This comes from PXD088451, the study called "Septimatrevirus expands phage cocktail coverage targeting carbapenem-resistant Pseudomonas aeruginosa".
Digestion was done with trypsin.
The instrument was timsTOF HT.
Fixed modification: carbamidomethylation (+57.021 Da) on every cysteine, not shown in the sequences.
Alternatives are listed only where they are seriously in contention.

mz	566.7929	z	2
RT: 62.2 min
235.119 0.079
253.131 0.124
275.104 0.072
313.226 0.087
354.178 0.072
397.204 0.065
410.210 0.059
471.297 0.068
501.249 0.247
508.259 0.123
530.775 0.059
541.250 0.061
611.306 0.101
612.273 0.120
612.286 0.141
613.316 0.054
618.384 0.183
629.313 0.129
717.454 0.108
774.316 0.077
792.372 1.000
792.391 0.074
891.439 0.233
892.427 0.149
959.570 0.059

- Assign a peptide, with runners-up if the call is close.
  AGLVYQFTPH
ID confidence: high

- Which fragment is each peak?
  y2: 253.131
y3: 354.178
y4: 501.249
y5: 629.313
y6: 792.372
y7: 891.439
y2-H2O: 235.119